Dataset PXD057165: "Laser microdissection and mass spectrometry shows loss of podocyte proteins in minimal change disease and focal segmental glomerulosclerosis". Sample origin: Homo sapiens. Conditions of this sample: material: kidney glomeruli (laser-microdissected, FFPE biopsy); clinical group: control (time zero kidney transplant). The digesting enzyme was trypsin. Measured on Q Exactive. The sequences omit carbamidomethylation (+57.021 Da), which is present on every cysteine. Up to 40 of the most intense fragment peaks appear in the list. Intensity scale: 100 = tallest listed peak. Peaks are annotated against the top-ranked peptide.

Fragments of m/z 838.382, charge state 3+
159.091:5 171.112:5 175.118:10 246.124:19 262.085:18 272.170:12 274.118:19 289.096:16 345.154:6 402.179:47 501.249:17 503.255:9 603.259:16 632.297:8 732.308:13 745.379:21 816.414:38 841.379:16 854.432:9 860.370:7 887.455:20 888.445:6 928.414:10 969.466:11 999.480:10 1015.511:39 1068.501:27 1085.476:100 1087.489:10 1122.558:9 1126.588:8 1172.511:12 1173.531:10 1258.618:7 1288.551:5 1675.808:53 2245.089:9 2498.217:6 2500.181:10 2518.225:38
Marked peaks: y1 at 175.118 | y6 at 603.259 | y7 at 732.308 | y8 at 860.370 | y11 at 1085.476 | y12 at 1172.511 | b2 at 289.096 | b3 at 402.179 | b4 at 501.249 | Imm-W at 159.091
Peptide matches:
#1 CQLVPWSVQQDSPGAQEGCGPGR: fairly confident
Elemental formula: C104H161N33O36S2
Backbone bonds with an ion: 9 of 22
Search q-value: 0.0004
Protein: Thrombospondin type-1 domain-containing protein 7A (THSD7A, Q9UPZ6)
Protein's organism: Homo sapiens
Observed mass: 2512.124 Da
Order not shown by the fragments: C1-Q2, P5-D11, P13-A15, G18-G22